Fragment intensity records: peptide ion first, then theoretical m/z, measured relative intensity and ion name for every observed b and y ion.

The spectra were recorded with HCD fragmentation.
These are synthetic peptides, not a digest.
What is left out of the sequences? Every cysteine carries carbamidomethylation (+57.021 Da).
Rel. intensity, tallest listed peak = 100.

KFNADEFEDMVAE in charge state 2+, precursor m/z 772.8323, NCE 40
(148.060,100) <y1>; (219.098,81) <y2>; (276.171,3) <b2>; (318.166,2) <y3>; (390.214,7) <b3>; (461.251,11) <b4>
(576.278,23) <b5>; (705.320,29) <b6>; (852.389,21) <b7>; (981.431,12) <b8>; (1096.458,75) <b9>; (1227.499,9) <b10>

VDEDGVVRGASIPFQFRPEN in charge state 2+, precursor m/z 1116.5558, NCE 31
(359.156,17) <y3>; (516.194,4) <b5>; (870.432,9) <b8>; (887.473,100) <y16²⁺>; (937.481,22) <b17²⁺>; (944.987,13) <y17²⁺>
(1009.508,61) <y18²⁺>; (1034.505,17) <y8>; (1050.529,17) <b19²⁺>; (1198.606,9) <b12>; (1362.680,9) <y12>

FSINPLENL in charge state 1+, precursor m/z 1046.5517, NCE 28
(235.108,3) <b2>; (462.235,12) <b4>; (559.287,10) <b5>; (585.324,100) <y5>; (672.372,11) <b6>; (699.367,14) <y6>
(801.414,18) <b7>; (915.457,6) <b8>

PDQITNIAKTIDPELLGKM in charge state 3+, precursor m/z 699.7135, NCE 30
(150.058,17) <y1>; (213.087,33) <b2>; (278.153,20) <y2>; (335.175,48) <y3>; (341.146,61) <b3>; (394.223,27) <y7²⁺>
(448.259,26) <y4>; (454.230,34) <b4>; (541.796,14) <b10²⁺>; (555.277,13) <b5>; (561.343,21) <y5>; (622.850,12) <y11²⁺>
(655.851,12) <b12²⁺>; (658.368,14) <y12²⁺>; (669.320,11) <b6>; (690.385,5) <y6>; (714.910,7) <y13²⁺>; (768.899,9) <b14²⁺>
(771.932,17) <y14²⁺>; (782.404,15) <b7>; (787.438,100) <y7>; (822.455,77) <y15²⁺>; (825.441,7) <b15²⁺>; (853.441,17) <b8>
(878.997,54) <y16²⁺>; (902.465,32) <y8>; (943.027,23) <y17²⁺>; (981.536,8) <b9>; (1015.549,15) <y9>; (1082.584,13) <b10>
(1116.597,27) <y10>; (1195.668,7) <b11>; (1244.692,8) <y11>; (1310.695,8) <b12>; (1315.729,6) <y12>

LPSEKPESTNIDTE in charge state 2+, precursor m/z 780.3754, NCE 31
(211.144,18) <b2>; (298.176,12) <b3>; (427.219,37) <b4>; (567.270,32) <y10²⁺>; (631.791,2) <y11²⁺>; (723.833,69) <y13²⁺>
(1005.437,1) <y9>; (1133.532,100) <y10>; (1262.575,8) <y11>; (1349.607,26) <y12>; (1446.659,3) <y13>